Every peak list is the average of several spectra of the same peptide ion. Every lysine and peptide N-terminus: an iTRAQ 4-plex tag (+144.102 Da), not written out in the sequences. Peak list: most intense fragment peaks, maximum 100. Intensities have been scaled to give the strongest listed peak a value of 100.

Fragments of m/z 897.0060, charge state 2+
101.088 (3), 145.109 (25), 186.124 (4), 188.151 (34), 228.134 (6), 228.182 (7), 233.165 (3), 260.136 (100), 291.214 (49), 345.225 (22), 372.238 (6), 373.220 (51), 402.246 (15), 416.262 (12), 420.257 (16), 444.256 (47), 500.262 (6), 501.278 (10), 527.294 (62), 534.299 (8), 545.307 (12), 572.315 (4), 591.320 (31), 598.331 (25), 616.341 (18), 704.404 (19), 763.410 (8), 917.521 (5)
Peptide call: DLATAFLNVLGNEK [0.99]
Monoisotopic mass: 1791.9974 Da | Bonds covered: 12 of 13 | Organism: Arabidopsis thaliana | Order not fixed by the main ion series: N8-V9
Marked peaks: tag ion 145.109, internal LN 228.134, b(1) 260.136, y(1) 291.214, a(2) 345.225, b(2) 373.220, y(2)-H2O 402.246, a(3) 416.262, y(2) 420.257, b(3) 444.256, b(4)-H2O 527.294, y(3) 534.299, b(4) 545.307, y(4) 591.320, b(5)-H2O 598.331, b(5) 616.341, y(5) 704.404, b(6) 763.410, y(7) 917.521

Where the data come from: The sample was taken from Arabidopsis thaliana. How were the ions fragmented? By HCD.